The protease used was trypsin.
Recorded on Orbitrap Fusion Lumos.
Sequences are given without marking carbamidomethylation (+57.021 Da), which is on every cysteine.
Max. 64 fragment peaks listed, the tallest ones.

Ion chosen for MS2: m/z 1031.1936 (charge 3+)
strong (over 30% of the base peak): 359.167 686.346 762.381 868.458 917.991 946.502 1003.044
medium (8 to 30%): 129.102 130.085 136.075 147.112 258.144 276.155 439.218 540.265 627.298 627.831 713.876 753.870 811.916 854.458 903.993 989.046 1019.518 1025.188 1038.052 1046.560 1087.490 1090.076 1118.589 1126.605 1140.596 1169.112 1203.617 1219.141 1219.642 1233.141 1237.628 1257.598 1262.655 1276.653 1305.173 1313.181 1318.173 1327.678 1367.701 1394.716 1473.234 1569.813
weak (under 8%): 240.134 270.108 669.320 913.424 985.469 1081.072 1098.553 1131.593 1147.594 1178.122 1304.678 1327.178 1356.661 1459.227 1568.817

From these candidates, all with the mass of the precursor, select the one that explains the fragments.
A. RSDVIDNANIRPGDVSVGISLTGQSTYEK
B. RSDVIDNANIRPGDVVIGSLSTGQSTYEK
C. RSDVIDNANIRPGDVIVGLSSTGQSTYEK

C, RSDVIDNANIRPGDVIVGLSSTGQSTYEK.

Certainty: secure, 99%
Ions assigned: 129.102 -> y1-H2O, 130.085 -> y1-NH3, 136.075 -> Imm-Y, 147.112 -> y1, 258.144 -> y2-H2O, 270.108 -> int(PGD), 276.155 -> y2, 359.167 -> b3, 439.218 -> y3, 540.265 -> y4, 627.298 -> y5, 627.831 -> b11²⁺, 669.320 -> b6-NH3, 686.346 -> b6, 753.870 -> b14-NH3²⁺, 762.381 -> b14²⁺, 811.916 -> b15²⁺, 868.458 -> b16²⁺, 913.424 -> y8, 917.991 -> b17²⁺, 946.502 -> b18²⁺, 985.469 -> b9, 1003.044 -> b19²⁺, 1025.188 -> p-H2O³⁺, 1038.052 -> b20-NH3²⁺, 1046.560 -> b20²⁺, 1081.072 -> b21-H2O²⁺, 1087.490 -> y10, 1090.076 -> b21²⁺, 1098.553 -> b10, 1131.593 -> b22-H2O²⁺, 1140.596 -> b22²⁺, 1169.112 -> b23²⁺, 1203.617 -> y23²⁺, 1233.141 -> b24²⁺, 1237.628 -> b11-NH3, 1257.598 -> y12, 1276.653 -> b25²⁺, 1318.173 -> b26-H2O²⁺, 1327.178 -> b26²⁺, 1327.678 -> b26²⁺ isotope, 1356.661 -> y13, 1459.227 -> y28-H2O²⁺, 1473.234 -> b28²⁺, 1568.817 -> y15, 1569.813 -> y15 isotope